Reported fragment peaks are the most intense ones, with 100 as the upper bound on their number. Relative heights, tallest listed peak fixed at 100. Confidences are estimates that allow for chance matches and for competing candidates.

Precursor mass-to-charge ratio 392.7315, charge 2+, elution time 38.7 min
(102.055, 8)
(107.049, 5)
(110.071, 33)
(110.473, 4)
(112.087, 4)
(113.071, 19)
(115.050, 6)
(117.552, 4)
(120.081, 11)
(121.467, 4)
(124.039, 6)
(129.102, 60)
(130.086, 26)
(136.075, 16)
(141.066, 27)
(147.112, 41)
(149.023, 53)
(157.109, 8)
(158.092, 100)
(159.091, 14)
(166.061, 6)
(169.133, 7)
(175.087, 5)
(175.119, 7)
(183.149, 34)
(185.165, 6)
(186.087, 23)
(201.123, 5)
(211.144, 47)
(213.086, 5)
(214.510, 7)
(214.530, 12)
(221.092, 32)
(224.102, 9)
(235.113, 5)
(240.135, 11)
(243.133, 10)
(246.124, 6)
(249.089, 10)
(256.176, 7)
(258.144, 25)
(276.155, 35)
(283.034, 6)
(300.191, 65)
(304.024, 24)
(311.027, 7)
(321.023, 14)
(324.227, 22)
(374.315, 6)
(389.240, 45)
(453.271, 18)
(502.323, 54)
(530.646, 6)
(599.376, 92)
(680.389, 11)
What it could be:
1) NAPLLEK | almost certain, 99%
Elemental formula: C35H61N9O11
Error: -0.8 ppm
Intensity explained: 62%
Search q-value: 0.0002
From protein: Chaperone protein HtpG (htpG, A0AAI8MM16)
Protein's organism: Helicobacter cinaedi
Observed mass: 783.448 Da
Residues the ladder does not order: N1-A2
Peak labels: {"102.055": "Imm-E", "129.102": "y1-H2O", "130.086": "y1-NH3", "147.112": "y1", "158.092": "a2", "183.149": "int. PL-CO", "186.087": "b2", "211.144": "int. PL", "243.133": "int. LE", "258.144": "y2-H2O", "276.155": "y2", "300.191": "y5²⁺", "324.227": "int. PLL", "389.240": "y3", "453.271": "int. PLLE", "502.323": "y4", "599.376": "y5"}

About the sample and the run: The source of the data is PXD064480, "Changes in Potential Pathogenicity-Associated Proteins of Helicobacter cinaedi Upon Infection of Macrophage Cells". In terms of species, the sample is from Helicobacter cinaedi CCUG 18818 = ATCC BAA-847. Sample details: strain: ATCC BAA-847. Protein cleavage by trypsin. Instrument of acquisition: Q Exactive HF.